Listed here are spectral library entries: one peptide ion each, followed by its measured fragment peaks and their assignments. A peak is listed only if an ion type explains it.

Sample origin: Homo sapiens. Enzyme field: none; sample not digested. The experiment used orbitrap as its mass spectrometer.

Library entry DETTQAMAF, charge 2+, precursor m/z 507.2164
104.0535 = 0.26 imm M
120.0812 = 0.75 imm F
166.0867 = 1.00 y1
217.0827 = 0.10 a2
237.1240 = 0.51 y2
245.0782 = 0.12 b2
646.2715 = 0.08 b6
Match probability: 98%

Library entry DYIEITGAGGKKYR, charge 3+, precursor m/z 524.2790
129.0660 = 0.02 internal GA
136.0757 = 0.18 imm Y
159.0764 = 0.06 internal TG
175.1190 = 0.06 y1
187.1443 = 0.02 internal IT-CO
197.1285 = 0.04 internal IT-H2O
215.1391 = 0.28 internal IT
225.1236 = 0.02 internal IE-H2O
243.1343 = 0.18 internal IE
251.1029 = 0.69 a2
261.0874 = 0.02 b2-H2O
279.0979 = 0.16 b2
321.1559 = 0.02 y2-NH3
338.1823 = 0.03 y2
390.2291 = 0.04 y7^2
466.2776 = 0.04 y3
646.8693 = 0.02 y12^2
651.3948 = 0.06 y5
691.3896 = 0.02 y6-NH3
708.4152 = 0.32 y6
779.4518 = 0.12 y7
819.4487 = 0.03 y8-NH3
836.4733 = 0.62 y8
919.5125 = 0.05 y9-H2O
920.4984 = 0.05 y9-NH3
937.5208 = 1.00 y9
1050.6069 = 0.26 y10
1161.6381 = 0.13 y11-H2O
1179.6473 = 0.13 y11
Match probability: 99%

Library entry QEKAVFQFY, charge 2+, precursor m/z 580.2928
120.0808 = 1.00 imm F
136.0757 = 0.31 imm Y
182.0811 = 0.17 y1
241.0823 = 0.03 b2-NH3
258.1089 = 0.03 b2
276.1346 = 0.06 internal FQ
329.1499 = 0.09 y2
439.2317 = 0.14 b4-H2O
440.2134 = 0.08 b4-NH3
457.2409 = 0.07 b4
539.2803 = 0.09 b5-NH3
685.3679 = 0.04 b6-H2O
686.3544 = 0.04 b6-NH3
703.3765 = 0.04 b6
813.4261 = 0.04 b7-H2O
Match probability: 99%

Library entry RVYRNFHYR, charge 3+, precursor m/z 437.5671
110.0713 = 1.00 imm H
120.0808 = 0.28 b2-NH3^2
136.0757 = 0.86 imm Y
175.1189 = 0.25 y1
338.1826 = 0.15 y2
475.2412 = 0.13 y3
945.5172 = 0.08 a7
973.5135 = 0.17 b7
1055.5159 = 0.14 y7
1154.5869 = 0.18 y8
1310.6862 = 0.65 p
Match probability: 99%

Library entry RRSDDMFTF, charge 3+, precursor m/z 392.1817
120.0807 = 0.62 imm F
166.0862 = 0.17 y1
267.1339 = 0.01 y2
306.6461 = 0.03 b5-H2O^2
498.2418 = 0.02 b4-NH3
515.2682 = 0.15 b4
613.2684 = 0.10 b5-NH3
630.2961 = 1.00 b5
733.3417 = 0.03 a6
744.3094 = 0.05 b6-NH3
761.3364 = 0.18 b6
880.4100 = 0.25 a7
908.4037 = 0.06 b7
991.4387 = 0.03 b8-H2O
Match probability: 99%